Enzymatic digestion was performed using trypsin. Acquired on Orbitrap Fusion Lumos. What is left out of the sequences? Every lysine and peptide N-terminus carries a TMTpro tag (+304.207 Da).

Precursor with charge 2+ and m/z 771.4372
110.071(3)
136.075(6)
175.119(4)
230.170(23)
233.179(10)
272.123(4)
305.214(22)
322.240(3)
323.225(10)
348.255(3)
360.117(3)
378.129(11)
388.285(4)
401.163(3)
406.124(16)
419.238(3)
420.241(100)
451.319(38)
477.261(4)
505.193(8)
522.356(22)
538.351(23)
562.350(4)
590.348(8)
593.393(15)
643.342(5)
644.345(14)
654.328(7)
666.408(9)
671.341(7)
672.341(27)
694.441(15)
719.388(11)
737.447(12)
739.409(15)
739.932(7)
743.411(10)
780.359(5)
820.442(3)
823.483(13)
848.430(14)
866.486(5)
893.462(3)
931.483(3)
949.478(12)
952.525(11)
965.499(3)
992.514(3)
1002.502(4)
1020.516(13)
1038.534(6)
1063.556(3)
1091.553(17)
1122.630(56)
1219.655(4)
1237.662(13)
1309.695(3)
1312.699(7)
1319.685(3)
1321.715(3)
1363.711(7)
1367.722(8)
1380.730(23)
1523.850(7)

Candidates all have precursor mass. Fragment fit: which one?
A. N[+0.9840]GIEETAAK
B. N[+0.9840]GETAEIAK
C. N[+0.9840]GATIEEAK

A, that is, N[+0.9840]GIEETAAK. How many b and y ions match? 15 for A, 7 for B and 7 for C.

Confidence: very strong, 99%
Assignments: {"305.214": "cleaved tag", "420.241": "b1", "451.319": "y1", "477.261": "b2", "522.356": "y2", "562.350": "a3", "590.348": "b3", "593.393": "y3", "694.441": "y4", "719.388": "b4", "823.483": "y5", "848.430": "b5", "949.478": "b6", "952.525": "y6", "992.514": "a7", "1002.502": "b7-18", "1020.516": "b7", "1063.556": "a8", "1091.553": "b8", "1122.630": "y8"}